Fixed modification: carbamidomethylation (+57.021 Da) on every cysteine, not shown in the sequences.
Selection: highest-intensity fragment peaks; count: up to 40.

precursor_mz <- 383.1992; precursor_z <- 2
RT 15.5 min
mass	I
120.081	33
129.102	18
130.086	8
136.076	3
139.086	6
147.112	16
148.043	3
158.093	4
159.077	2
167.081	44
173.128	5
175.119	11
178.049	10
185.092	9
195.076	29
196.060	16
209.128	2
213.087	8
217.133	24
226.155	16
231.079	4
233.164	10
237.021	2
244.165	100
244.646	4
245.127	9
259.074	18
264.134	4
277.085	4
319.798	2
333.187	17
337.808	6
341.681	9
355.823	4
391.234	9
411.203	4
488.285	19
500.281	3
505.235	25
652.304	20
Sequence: IFGDSAR
Confidence: 95%
Modified residues: none
Elemental formula: C33H52N10O11
Theoretical neutral mass: 764.3817 Da
Share of listed intensity explained: 22%
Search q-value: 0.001
Neutral mass: 764.384 Da
Residues the ladder does not order: G3-D4, S5-A6
Identified fragments: 175.119 y1 +R | 333.187 y3 +SA | 505.235 y5 +GD | 652.304 y6 +F | 158.093 y1-NH3 | 233.164 a2 | 120.081 F immonium

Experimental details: Enzymatic digestion was performed using trypsin. Mass spectrometer Q Exactive, fragmentation HCD.